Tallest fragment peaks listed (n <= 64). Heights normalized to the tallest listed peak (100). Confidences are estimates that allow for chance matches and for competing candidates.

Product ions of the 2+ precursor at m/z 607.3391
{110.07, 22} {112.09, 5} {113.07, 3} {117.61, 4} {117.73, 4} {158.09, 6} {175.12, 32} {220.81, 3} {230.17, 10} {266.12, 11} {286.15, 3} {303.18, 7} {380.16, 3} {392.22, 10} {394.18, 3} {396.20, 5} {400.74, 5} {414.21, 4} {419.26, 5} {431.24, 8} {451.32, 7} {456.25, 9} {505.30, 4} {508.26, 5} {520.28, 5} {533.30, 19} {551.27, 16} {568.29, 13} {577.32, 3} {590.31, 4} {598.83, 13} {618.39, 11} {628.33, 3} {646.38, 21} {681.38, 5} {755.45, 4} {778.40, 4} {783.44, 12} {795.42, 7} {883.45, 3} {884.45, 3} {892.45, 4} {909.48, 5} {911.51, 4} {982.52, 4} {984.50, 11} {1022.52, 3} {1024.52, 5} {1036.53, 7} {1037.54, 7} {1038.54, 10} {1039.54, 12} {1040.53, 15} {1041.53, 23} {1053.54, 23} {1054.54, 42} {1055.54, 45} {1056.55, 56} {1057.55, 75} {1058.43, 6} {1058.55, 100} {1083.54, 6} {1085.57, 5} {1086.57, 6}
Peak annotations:
imm. H: 110.07
imm. R-NH3: 112.09
y1-NH3: 158.09
y1: 175.12
y2-NH3: 286.15
y2: 303.18
b4(2+): 392.22
internal-HQQ: 394.18
y3-NH3: 414.21
b1: 419.26
y3: 431.24
b5(2+): 456.25
a2: 505.30
b6(2+): 520.28
b2: 533.30
y4-NH3: 551.27
y4: 568.29
prec-NH3(2+): 598.83
a3: 618.39
b3: 646.38
y5: 681.38
y6-NH3: 778.40
b4: 783.44
y6: 795.42
Peptide: (tmtpro)-NNIHQQR (99%)
Modified residues: a TMTpro tag on the N-terminus; Elemental formula: C44[13C]7H85N17[15N]2O15; Calculated mass: 1212.6648 Da; Precursor mass error: -1.0 ppm; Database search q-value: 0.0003; Order not shown by the fragments: none

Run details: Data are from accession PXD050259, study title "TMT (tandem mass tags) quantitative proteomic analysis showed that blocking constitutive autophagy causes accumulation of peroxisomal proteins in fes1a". The sample was sourced from Arabidopsis thaliana. Conditions of this sample: material: seedlings; medium: MS solid medium. The enzyme used for digestion was trypsin. Spectra were acquired by HCD fragmentation; the instrument was Q Exactive HF.